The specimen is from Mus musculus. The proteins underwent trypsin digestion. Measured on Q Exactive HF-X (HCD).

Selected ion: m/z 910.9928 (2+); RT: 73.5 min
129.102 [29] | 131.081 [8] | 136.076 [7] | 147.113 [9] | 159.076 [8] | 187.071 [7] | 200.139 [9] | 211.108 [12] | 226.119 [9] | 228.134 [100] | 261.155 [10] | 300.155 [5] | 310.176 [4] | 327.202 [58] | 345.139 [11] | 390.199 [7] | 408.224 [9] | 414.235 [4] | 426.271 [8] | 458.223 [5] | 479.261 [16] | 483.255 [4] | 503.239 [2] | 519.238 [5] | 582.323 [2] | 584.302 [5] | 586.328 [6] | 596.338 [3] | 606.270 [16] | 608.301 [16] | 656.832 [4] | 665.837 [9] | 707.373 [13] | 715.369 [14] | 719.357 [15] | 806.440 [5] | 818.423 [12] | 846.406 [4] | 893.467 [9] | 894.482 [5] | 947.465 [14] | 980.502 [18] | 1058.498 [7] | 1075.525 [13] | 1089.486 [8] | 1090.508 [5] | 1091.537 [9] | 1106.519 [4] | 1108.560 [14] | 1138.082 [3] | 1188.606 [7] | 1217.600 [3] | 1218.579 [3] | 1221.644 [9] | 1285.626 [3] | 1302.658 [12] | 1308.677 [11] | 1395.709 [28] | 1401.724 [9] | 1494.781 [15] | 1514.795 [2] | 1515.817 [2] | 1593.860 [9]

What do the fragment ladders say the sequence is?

Precursor record: m/z 910.9928 | charge 2+ | neutral mass 1819.971 Da.

Series: y; read from: C-terminus; start: water plus a proton (19.018):
y1 147.113: +128.095 = K
y2 261.155: +114.042 = N
y3 408.224: +147.069 = F
y4 479.261: +71.037 = A
y5 608.301: +129.040 = E
y6 707.373: +99.072 = V
y7 806.440: +99.067 = V
y8 893.467: +87.027 = S
y9 980.502: +87.035 = S
y10 1108.560: +128.058 = Q
y11 1221.644: +113.084 = L/I
y12 1308.677: +87.033 = S
y13 1395.709: +87.032 = S
y14 1494.781: +99.072 = V
y15 1593.860: +99.079 = V
End of the y ladder to MH+: 227.12 = a gap (could be A + R, or L/I + N, or Q + V, in either order)

b series read N-terminus first; origin at a proton (1.007):
b2 228.134: +227.127 = a gap (could be A + R, or L/I + N, or Q + V, in either order)
b3 327.202: +99.068 = V
b4 426.271: +99.069 = V

From these steps alone: [227.127 Da]VVSSLQSSVVEAFNK. L is written for L/I.

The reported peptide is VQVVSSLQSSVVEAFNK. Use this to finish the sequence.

- VQ: calculated 227.127, observed 227.127
The whole peptide comes to 1819.968 Da, against 1819.971 measured.

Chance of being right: 99%
Fragment matches: y1 147.113; y2 261.155; y3 408.224; y4 479.261; y5 608.301; y6 707.373; y7 806.440; y8 893.467; y9 980.502; y10 1108.560; y11 1221.644; y12 1308.677; y13 1395.709; y14 1494.781; y15 1593.860; b2 228.134; b3 327.202; b4 426.271; y1-H2O 129.102; y10-NH3 1091.537; b2-NH3 211.108; b3-NH3 310.176; b6-H2O 582.323; a2 200.139; int VEA 300.155; int QVVS 414.235
Likely also present: SAGELKEMQDKIVNLQEVLSENEK, 3+, precursor 911.13. Ions: b2 159.076; b4 345.139; y3 390.199; b5 458.223; y4 519.238; y5 606.270; y6 719.357; y7 818.423; b8 846.406; y8 947.465; y9 1075.525; b10 1089.486; y10 1188.606; y11 1302.658; y12 1401.724; y13 1514.795